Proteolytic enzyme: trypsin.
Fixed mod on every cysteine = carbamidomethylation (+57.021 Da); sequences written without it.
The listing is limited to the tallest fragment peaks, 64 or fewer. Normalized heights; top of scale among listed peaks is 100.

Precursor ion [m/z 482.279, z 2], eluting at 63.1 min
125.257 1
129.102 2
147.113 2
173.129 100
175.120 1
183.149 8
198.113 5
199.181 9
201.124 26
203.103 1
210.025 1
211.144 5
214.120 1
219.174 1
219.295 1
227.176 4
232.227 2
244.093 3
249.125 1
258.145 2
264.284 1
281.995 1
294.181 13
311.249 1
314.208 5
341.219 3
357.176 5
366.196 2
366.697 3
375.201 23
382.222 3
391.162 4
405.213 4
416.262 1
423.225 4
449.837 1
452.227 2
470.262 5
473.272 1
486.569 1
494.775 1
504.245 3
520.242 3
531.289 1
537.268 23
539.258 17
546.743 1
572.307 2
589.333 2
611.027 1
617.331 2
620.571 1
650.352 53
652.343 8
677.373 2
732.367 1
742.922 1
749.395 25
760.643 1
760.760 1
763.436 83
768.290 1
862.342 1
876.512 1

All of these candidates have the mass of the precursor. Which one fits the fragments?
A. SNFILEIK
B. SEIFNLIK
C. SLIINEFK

Choice C, SLIINEFK.

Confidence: almost certain
Ion assignments: 173.13 a2; 763.44 y6; 650.35 y5; 201.12 b2; 537.27 y4; 294.18 y2; 199.18 int. LI-CO; 314.21 b3; 357.18 int. INE; 470.26 int. IINE; 391.16 int. NEF; 405.21 y3-H2O; 423.23 y3; 227.18 int. LI; 382.22 y6²⁺; 341.22 int. IIN; 244.09 int. NE; 504.25 int. INEF; 520.24 y4-NH3; 147.11 y1; 129.10 y1-H2O; 473.27 prec-H2O²⁺; 876.51 y7